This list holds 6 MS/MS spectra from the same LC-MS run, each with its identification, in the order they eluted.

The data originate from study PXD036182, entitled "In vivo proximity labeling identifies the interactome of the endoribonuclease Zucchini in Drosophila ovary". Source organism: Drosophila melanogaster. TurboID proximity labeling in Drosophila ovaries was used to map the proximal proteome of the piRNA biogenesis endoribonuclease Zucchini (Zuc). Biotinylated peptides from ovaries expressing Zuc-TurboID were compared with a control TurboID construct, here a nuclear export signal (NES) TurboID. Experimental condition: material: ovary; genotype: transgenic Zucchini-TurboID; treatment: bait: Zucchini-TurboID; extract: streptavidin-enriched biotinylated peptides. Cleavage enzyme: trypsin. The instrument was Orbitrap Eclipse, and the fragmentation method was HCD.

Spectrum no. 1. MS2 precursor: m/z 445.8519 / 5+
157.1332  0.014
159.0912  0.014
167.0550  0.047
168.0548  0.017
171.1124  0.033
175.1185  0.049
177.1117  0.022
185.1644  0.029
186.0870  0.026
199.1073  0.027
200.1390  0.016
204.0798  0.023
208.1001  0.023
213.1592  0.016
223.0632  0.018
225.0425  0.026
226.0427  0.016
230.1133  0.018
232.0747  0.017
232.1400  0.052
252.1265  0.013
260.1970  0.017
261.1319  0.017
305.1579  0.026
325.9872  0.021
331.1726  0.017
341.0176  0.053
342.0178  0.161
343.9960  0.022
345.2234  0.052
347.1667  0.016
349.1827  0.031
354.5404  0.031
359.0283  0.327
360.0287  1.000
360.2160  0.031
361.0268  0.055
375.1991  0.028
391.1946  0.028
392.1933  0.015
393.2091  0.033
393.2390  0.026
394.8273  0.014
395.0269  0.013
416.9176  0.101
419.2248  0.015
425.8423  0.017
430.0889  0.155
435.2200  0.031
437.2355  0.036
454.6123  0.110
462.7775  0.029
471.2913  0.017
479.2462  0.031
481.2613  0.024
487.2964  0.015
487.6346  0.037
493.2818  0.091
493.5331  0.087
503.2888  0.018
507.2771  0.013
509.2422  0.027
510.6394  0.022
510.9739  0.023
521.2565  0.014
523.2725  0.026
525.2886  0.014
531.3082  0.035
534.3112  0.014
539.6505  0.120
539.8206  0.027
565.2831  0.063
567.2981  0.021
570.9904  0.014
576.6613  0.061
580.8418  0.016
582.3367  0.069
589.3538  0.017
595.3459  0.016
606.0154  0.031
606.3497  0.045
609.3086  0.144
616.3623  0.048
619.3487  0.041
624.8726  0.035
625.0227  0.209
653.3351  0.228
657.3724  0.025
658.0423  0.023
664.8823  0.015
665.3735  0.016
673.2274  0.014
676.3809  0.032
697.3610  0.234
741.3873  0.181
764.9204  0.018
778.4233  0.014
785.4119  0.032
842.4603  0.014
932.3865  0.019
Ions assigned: 171.1124 a2, 175.1185 y1, 199.1073 b2, 232.1400 y2, 345.2234 y3, 392.1933 b5-H2O, 394.8273 y19^5, 395.0269 y19^5 isotope, 503.2888 y9++, 510.6394 y14+++, 510.9739 y14+++ isotope, 539.6505 y15+++, 582.3367 y16+++, 595.3459 y11++, 606.0154 y17+++, 606.3497 y17+++ isotope, 625.0227 y18+++, 657.3724 y19+++, 664.8823 y12-NH3++, 665.3735 b20+++, 676.3809 y20+++, 778.4233 y7
Ranking:
* TPGPGAQSALRALARSSMKIGR (99%)
Modifications: none
Monoisotopic mass: 2224.2223 Da
Intensity explained: 17%
Cleavages seen: 13 of 21

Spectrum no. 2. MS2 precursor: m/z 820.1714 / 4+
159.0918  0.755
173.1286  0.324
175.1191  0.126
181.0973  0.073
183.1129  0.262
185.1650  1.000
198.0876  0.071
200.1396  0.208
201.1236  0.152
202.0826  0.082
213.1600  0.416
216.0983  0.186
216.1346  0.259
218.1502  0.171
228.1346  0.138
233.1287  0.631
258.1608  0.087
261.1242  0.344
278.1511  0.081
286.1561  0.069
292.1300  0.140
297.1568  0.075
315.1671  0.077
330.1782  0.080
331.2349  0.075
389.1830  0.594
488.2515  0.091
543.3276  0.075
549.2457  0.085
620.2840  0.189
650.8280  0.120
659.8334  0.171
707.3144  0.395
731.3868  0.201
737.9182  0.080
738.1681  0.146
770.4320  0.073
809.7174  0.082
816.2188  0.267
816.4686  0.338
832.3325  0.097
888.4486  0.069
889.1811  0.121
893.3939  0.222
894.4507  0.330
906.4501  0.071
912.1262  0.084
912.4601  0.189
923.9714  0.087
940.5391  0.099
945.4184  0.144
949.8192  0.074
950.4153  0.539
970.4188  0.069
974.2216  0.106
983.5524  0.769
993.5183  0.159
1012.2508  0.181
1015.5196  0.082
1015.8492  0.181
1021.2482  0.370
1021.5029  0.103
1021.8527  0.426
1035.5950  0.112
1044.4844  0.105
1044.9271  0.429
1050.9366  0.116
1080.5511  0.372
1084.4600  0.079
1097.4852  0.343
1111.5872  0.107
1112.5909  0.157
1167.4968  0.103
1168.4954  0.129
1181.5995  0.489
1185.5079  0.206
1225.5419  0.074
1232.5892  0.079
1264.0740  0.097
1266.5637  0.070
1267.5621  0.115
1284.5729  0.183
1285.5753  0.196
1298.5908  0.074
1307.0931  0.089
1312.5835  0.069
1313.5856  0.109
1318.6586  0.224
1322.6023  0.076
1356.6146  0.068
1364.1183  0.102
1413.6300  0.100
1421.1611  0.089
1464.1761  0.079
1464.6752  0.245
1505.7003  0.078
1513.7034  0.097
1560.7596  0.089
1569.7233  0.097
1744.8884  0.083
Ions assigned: 175.1191 y1, 216.1346 b2, 330.1782 b3, 543.3276 y5, 650.8280 y12-H2O++, 659.8334 y12++, 731.3868 y7, 888.4486 b17++, 894.4507 y8, 912.1262 y26+++, 912.4601 b26+++, 923.9714 b18++, 949.8192 y27+++, 993.5183 y9, 1080.5511 y10, 1181.5995 y11, 1318.6586 y12
Ranking:
* SKNTLTGLARGDAEFVDAIHTSVYGMGTPIR (90%)
Modifications: none
Monoisotopic mass: 3276.6561 Da
Intensity explained: 17%
Cleavages seen: 14 of 30

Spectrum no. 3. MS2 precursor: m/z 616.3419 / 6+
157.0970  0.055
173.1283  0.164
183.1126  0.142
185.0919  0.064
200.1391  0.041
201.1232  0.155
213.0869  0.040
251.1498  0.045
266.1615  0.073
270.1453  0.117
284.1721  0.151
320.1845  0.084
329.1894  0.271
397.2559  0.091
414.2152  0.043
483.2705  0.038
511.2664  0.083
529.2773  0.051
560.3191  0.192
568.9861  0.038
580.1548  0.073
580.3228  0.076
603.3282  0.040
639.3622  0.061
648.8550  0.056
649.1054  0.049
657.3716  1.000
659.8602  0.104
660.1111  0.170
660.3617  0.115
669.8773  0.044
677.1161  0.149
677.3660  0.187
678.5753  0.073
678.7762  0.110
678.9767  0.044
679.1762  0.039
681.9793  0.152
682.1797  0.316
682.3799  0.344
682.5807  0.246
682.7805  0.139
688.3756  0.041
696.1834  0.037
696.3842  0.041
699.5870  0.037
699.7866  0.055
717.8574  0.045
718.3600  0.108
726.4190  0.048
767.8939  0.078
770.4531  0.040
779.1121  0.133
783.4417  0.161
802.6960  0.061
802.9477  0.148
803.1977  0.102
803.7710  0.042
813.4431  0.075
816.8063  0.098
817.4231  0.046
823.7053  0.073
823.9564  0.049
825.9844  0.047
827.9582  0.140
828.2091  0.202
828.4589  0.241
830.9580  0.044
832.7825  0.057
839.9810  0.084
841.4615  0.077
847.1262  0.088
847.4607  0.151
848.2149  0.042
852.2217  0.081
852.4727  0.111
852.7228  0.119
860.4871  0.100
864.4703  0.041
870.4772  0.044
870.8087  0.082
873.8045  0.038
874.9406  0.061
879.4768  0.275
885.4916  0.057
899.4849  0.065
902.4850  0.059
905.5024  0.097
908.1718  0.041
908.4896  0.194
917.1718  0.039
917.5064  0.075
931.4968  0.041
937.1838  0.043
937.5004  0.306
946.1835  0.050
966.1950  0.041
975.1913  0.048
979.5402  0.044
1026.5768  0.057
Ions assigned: 173.1283 a2, 183.1126 b2-H2O, 201.1232 b2, 266.1615 y2-H2O, 270.1453 b3-H2O, 284.1721 y2, 329.1894 y5++, 397.2559 y3, 414.2152 internal-YLH, 511.2664 internal-PYLH, 560.3191 y4, 648.8550 y11++, 657.3716 y5, 770.4531 y6, 779.1121 y20+++, 816.8063 y21+++, 860.4871 y22+++, 870.4772 b24+++, 870.8087 b24+++ isotope, 899.4849 b25+++, 937.1838 b26+++, 975.1913 b27+++
Ranking:
* ISSPTGSKDLQMINISLRVLSRPDSLNLPYLHK (90%)
Modifications: none
Monoisotopic mass: 3692.0084 Da
Intensity explained: 31%
Cleavages seen: 13 of 32

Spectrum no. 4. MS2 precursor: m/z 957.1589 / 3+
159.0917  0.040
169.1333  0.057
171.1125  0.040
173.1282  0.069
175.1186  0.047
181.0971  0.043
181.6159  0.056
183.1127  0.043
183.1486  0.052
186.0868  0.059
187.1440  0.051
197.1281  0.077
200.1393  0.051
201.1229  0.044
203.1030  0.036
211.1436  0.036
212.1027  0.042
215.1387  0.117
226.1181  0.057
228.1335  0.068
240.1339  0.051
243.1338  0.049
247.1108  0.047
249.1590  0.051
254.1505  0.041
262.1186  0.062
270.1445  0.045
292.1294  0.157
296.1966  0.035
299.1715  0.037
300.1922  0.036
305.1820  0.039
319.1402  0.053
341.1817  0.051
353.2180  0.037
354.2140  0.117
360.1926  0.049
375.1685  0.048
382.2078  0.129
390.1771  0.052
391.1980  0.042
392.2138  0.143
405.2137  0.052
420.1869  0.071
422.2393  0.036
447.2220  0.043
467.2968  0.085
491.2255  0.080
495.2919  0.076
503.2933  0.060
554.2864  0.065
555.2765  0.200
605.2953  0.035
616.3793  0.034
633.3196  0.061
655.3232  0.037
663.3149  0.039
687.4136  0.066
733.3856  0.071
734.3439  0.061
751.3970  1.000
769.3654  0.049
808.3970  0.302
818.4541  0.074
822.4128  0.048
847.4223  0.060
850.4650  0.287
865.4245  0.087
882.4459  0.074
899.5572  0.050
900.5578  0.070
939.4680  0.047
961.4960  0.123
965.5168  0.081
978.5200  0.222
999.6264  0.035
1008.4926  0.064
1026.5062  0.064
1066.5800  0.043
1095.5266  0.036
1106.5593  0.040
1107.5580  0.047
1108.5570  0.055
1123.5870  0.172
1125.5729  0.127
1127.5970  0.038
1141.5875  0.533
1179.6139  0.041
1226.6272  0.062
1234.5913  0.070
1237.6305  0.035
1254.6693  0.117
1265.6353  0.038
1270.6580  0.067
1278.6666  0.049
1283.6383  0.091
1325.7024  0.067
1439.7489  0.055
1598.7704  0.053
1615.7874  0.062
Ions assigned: 175.1186 y1, 215.1387 a2, 243.1338 b2, 503.2933 y5, 616.3793 y6, 687.4136 y7, 818.4541 y8, 865.4245 b17-NH3++, 965.5168 y9, 1026.5062 b20++, 1106.5593 y11-NH3, 1107.5580 y11-NH3 isotope, 1108.5570 y11-NH3 2nd isotope, 1123.5870 y11, 1270.6580 y12
Ranking:
* ELINNVGKTMVQGGGTFGTFMAIGTGIR (90%)
Modifications: none
Monoisotopic mass: 2868.4626 Da
Intensity explained: 13%
Cleavages seen: 9 of 27

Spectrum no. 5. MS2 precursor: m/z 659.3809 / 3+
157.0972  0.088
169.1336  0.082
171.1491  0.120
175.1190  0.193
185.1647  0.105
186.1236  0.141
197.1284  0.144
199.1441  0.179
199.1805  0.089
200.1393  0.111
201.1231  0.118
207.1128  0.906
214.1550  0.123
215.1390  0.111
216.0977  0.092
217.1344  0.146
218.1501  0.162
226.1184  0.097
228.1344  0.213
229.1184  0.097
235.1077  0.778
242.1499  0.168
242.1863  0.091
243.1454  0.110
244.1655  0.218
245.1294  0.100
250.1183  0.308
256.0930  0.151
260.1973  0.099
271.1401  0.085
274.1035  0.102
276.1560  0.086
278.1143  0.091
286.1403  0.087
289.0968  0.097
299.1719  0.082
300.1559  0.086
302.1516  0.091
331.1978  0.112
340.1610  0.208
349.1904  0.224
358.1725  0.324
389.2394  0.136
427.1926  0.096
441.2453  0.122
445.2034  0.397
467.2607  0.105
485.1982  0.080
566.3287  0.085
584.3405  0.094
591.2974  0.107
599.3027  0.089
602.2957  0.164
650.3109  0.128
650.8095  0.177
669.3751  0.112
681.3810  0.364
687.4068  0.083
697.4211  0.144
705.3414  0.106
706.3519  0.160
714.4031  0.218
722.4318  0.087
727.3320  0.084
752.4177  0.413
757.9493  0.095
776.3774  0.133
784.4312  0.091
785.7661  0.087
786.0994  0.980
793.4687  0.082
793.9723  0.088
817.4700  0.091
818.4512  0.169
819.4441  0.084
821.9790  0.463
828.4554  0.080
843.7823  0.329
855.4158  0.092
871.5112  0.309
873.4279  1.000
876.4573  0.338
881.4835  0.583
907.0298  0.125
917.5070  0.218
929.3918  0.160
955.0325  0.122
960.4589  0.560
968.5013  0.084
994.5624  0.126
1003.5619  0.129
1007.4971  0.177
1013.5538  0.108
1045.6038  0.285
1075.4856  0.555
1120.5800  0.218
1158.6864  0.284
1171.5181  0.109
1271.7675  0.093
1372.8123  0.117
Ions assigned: 200.1393 y2-H2O, 201.1231 y2-NH3, 207.1128 a2, 218.1501 y2, 228.1344 internal-AVG, 235.1077 b2, 271.1401 internal-GAAA, 299.1719 internal-AVGA, 349.1904 y3, 722.4318 y13++, 757.9493 y14++, 793.4687 y15++, 793.9723 y15++ isotope, 821.9790 y16++, 871.5112 y17++, 907.0298 y18++, 917.5070 y8, 1045.6038 y9, 1158.6864 b12, 1271.7675 y11, 1372.8123 y12
Ranking:
* YAVGAAATILKVDQIIMAK (99%)
Modifications: none
Monoisotopic mass: 1975.1176 Da
Intensity explained: 26%
Cleavages seen: 13 of 18
Looks chimeric with: VVLMGLMTALDR/2 at m/z 659.86, with 175.1190 y1, 199.1441 b2, 706.3519 y6, 876.4573 y8, 1007.4971 y9, 1120.5800 y10

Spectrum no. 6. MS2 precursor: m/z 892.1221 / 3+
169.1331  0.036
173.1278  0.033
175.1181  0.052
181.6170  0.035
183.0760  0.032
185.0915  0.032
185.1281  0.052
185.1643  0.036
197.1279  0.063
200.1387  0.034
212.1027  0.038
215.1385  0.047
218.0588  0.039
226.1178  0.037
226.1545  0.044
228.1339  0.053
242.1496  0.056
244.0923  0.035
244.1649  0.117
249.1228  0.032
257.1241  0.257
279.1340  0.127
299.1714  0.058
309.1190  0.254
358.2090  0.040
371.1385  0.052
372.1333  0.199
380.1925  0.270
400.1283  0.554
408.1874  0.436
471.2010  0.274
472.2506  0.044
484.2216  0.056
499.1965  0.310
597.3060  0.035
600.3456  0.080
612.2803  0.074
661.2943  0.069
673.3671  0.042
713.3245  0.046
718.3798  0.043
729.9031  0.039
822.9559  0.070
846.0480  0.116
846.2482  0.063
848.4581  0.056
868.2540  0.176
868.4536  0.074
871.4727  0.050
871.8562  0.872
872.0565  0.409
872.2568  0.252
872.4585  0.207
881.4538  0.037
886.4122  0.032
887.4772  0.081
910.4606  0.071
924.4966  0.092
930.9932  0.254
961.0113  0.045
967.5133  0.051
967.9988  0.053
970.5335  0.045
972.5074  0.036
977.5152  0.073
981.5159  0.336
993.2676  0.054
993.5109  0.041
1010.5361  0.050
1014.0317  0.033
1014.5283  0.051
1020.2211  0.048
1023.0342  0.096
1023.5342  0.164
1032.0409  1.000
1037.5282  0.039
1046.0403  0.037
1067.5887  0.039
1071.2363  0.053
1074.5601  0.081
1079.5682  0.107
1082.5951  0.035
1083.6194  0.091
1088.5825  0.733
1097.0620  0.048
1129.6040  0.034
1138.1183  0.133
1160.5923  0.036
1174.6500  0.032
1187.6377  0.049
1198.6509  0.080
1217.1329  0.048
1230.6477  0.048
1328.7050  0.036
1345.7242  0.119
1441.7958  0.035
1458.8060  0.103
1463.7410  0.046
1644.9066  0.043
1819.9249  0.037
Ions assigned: 183.0760 b2, 197.1279 internal-IT-H2O, 212.1027 a3, 215.1385 internal-IT, 218.0588 internal-GC[Carbamidomethyl], 226.1545 y2-H2O, 244.1649 y2, 358.2090 y3, 372.1333 a4, 400.1283 b4, 471.2010 a5, 472.2506 y4, 499.1965 b5, 600.3456 y5, 612.2803 b6, 673.3671 y11++, 713.3245 b7, 729.9031 y12++, 822.9559 y14++, 871.4727 y7, 887.4772 y15++, 930.9932 y16++, 970.5335 y8, 972.5074 y17-H2O++, 981.5159 y17++, 1023.0342 y18-H2O++, 1023.5342 y18-NH3++, 1032.0409 y18++, 1079.5682 y19-H2O++, 1083.6194 y9, 1088.5825 y19++, 1129.6040 y20-NH3++, 1138.1183 y20++, 1198.6509 y10, 1328.7050 y11-NH3, 1345.7242 y11, 1458.8060 y12, 1644.9066 y14
Ranking:
* [Gln->pyro-Glu]-QAGC[Carbamidomethyl]VITTSESVIFDLVRDKNNPK (99%)
Modifications: cyclisation to pyroglutamate on the N-terminus and carbamidomethylation on C4
Monoisotopic mass: 2673.3432 Da
Intensity explained: 50%
Cleavages seen: 18 of 23